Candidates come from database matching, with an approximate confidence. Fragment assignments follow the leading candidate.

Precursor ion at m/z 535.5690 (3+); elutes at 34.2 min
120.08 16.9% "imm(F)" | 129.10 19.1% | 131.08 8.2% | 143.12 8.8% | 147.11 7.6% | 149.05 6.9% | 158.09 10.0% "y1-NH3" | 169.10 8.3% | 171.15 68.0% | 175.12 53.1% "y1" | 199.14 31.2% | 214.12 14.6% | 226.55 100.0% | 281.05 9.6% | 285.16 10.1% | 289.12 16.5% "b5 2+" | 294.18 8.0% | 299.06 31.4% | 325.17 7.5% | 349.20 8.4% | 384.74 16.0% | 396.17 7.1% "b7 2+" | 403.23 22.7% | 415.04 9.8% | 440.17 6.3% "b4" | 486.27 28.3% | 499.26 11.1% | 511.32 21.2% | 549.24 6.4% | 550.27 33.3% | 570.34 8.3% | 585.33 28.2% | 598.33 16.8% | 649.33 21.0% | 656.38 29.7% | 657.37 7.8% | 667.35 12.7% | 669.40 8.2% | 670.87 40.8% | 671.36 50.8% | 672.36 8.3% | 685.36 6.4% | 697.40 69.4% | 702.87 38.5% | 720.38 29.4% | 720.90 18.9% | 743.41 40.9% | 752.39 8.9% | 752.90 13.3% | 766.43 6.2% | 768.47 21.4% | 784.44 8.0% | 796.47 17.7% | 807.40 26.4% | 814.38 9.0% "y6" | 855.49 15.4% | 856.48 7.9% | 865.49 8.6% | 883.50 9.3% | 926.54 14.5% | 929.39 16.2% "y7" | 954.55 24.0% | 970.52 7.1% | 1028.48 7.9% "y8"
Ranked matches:
1) HGNMHVDSEEFFR, 90%
Mods: none
Calculated mass: 1603.6838 Da
Mass error: +0.9 ppm
Intensity explained: 11%
Backbone bonds with an ion: 5 of 12
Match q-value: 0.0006
Probable second peptide in the scan: VVVRENVSAVM[Oxidation]IDR (3+, m/z 534.96): b2 199.14, y3 403.23, y4 550.27, y5 649.33, b7 796.47, y7 807.40, b8 883.50, b9 954.55

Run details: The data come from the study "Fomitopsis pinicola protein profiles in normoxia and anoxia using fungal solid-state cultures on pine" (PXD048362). The sample derives from Fomitopsis pinicola. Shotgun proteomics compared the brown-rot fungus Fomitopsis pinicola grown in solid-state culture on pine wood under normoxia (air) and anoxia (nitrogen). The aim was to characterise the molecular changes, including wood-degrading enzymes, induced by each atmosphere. The sample was digested using trypsin. Instrument: Orbitrap Exploris 480.